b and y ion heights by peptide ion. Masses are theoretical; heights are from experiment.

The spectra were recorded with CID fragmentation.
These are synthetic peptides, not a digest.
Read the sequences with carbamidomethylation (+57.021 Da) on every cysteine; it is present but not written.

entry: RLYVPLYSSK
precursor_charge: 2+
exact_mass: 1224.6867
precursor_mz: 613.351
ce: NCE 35
Mz: [234.145, 270.192, 315.192, 321.177, 371.734, 433.256, 453.266, 478.758, 484.240, 496.782, 532.324, 535.300, 540.298, 597.324, 629.377, 694.377, 742.461, 793.445, 905.524, 956.509, 992.556, 1069.593, 1079.588]
y: [170, 20, 70, 310, 20, 90, 50, 10, 420, 70, 890, 20, 30, 110, 30, 640, 1000, 60, 690, 60, 410, 100, 320]
ann: ["y2", "b2", "b5^2+", "y3", "b6^2+", "b3", "b7^2+", "y8^2+", "y4", "b8^2+", "b4", "y9^2+", "b9^2+", "y5", "b5", "y6", "b6", "y7", "b7", "y8", "b8", "y9", "b9"]

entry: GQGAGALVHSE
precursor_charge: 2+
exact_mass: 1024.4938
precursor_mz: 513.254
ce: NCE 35
Mz: [148.060, 186.087, 235.092, 243.109, 292.656, 314.146, 356.685, 371.167, 372.151, 392.203, 396.212, 439.728, 442.204, 471.220, 484.743, 555.289, 584.304, 654.357, 655.341, 712.362, 783.400, 791.416, 840.421, 878.448]
y: [160, 187, 80, 93, 27, 120, 53, 53, 293, 120, 160, 1000, 187, 333, 360, 133, 427, 187, 200, 467, 253, 67, 507, 507]
ann: ["y1", "b2", "y2", "b3", "y5^2+", "b4", "y7^2+", "b5", "y3", "y8^2+", "b9^2+", "b10^2+", "b6", "y4", "y10^2+", "b7", "y5", "b8", "y6", "y7", "y8", "b9", "y9", "b10"]

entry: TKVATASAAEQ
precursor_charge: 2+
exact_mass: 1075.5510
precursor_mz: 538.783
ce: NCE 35
Mz: [230.150, 276.119, 329.218, 347.156, 400.255, 401.227, 418.193, 465.748, 488.259, 501.303, 505.225, 572.340, 576.262, 659.372, 677.310, 730.409, 748.347, 801.446, 847.416, 930.489]
y: [140, 130, 110, 150, 440, 90, 200, 100, 20, 360, 630, 610, 310, 300, 460, 270, 140, 460, 300, 1000]
ann: ["b2", "y2", "b3", "y3", "b4", "b9^2+", "y4", "b10^2+", "y10^2+", "b5", "y5", "b6", "y6", "b7", "y7", "b8", "y8", "b9", "y9", "b10"]

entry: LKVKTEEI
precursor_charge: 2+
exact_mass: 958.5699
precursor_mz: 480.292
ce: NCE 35
Mz: [242.186, 261.145, 341.255, 350.224, 414.745, 423.750, 469.350, 491.235, 570.397, 619.330, 699.440, 718.398, 828.483, 846.493]
y: [240, 50, 100, 20, 280, 370, 60, 30, 20, 170, 90, 1000, 130, 50]
ann: ["b2", "y2", "b3", "b6^2+", "b7^2+", "y7^2+", "b4", "y4", "b5", "y5", "b6", "y6", "b7", "y7"]

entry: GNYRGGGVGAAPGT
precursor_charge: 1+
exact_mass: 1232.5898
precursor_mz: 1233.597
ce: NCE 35
Mz: [491.236, 548.258, 605.279, 662.300, 743.368, 761.369, 818.390, 889.427, 899.469, 960.465, 1057.517, 1062.533, 1114.539, 1176.576]
y: [302, 70, 70, 93, 47, 116, 186, 302, 186, 1000, 47, 442, 674, 23]
ann: ["b4", "b5", "b6", "b7", "y10", "b8", "b9", "b10", "y11", "b11", "b12", "y12", "b13", "y13"]

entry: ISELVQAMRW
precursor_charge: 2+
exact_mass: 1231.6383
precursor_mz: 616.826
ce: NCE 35
Mz: [201.123, 205.097, 330.166, 361.198, 443.250, 452.247, 492.239, 514.781, 516.768, 542.318, 560.284, 563.276, 670.377, 691.334, 741.414, 790.403, 872.455, 903.487, 1028.556, 1032.530, 1119.562]
y: [40, 240, 160, 700, 270, 20, 470, 780, 90, 450, 40, 550, 200, 1000, 250, 490, 300, 160, 940, 110, 50]
ann: ["b2", "y1", "b3", "y2", "b4", "y7^2+", "y3", "b9^2+", "y8^2+", "b5", "y9^2+", "y4", "b6", "y5", "b7", "y6", "b8", "y7", "b9", "y8", "y9"]

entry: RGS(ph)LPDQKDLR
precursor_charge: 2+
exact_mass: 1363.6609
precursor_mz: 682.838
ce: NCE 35
Mz: [214.130, 288.203, 381.128, 387.709, 403.230, 481.726, 492.777, 494.212, 531.325, 539.240, 576.276, 591.265, 604.787, 659.383, 706.292, 774.410, 834.351, 871.463, 962.445, 984.547, 1077.472, 1151.546, 1190.557, 1208.567]
y: [30, 1000, 30, 20, 40, 10, 30, 70, 20, 20, 40, 20, 60, 360, 250, 10, 30, 260, 60, 130, 540, 50, 40, 10]
ann: ["b2", "y2", "b3", "y6^2+", "y3", "b8^2+", "y8^2+", "b4", "y4", "b9^2+", "y9^2+", "b5", "y10^2+", "y5", "b6", "y6", "b7", "y7", "b8", "y8", "b9", "y9", "b10", "y10"]